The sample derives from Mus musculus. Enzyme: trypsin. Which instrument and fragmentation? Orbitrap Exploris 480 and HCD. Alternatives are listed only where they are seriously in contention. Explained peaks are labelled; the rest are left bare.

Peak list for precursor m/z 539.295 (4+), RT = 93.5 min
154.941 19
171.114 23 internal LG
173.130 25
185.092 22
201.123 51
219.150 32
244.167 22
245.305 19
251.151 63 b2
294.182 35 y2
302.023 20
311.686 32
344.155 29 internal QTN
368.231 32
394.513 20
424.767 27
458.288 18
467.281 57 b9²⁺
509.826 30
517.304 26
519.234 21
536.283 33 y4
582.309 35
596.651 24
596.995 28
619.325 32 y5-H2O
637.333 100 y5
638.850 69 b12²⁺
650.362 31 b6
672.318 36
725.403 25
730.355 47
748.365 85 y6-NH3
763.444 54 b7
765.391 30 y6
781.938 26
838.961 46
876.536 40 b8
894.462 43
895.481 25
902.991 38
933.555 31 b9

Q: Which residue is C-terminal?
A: That is lysine (K).

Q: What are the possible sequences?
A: LHDKGVLLGIDDLQTNQFK (prob. 0.99)

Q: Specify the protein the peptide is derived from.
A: Ras GTPase-activating-like protein IQGAP2 (Iqgap2, Q3UQ44), residues 1486 to 1504.

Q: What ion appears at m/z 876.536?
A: The peak at m/z 876.536 belongs to b8, i.e. the first 8 residues (LHDKGVLL), charge 1+.

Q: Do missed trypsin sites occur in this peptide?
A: The enzyme failed to cut after K4, giving a count of 1.

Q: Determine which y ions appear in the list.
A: y2, y4, y5 and y6.